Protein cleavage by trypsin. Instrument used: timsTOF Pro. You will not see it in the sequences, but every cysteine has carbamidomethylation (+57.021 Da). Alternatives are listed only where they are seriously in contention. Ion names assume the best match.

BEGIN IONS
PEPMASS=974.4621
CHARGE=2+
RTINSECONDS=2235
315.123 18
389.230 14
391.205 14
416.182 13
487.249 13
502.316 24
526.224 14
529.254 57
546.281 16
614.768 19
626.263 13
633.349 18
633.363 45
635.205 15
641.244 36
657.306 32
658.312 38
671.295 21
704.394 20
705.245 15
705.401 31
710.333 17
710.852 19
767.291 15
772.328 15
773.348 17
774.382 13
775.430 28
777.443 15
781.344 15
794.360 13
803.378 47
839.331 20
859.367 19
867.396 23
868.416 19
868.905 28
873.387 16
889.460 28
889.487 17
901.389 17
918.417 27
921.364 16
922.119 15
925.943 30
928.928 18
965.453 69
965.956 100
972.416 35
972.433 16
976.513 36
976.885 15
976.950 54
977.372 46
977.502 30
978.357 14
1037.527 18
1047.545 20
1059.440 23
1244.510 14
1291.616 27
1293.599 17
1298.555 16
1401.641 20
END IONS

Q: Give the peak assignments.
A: [(502.316, "y4"), (633.363, "y5"), (704.394, "y6"), (775.430, "y7"), (889.487, "y8"), (976.513, "y9"), (1047.545, "y10"), (1291.616, "y12"), (710.333, "y13++"), (774.382, "y14++"), (867.396, "y16++"), (529.254, "b5"), (657.306, "b6"), (901.389, "b8"), (972.433, "b9"), (1059.440, "b10"), (1244.510, "b12"), (1401.641, "y13-H2O"), (794.360, "y15-NH3++"), (1298.555, "b13-NH3"), (873.387, "a8"), (965.453, "precursor-H2O++"), (965.956, "precursor-NH3++")]

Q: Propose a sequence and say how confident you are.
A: {"LTEGQQDEASNAAMLLEK": "99%"}

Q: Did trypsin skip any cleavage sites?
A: Zero.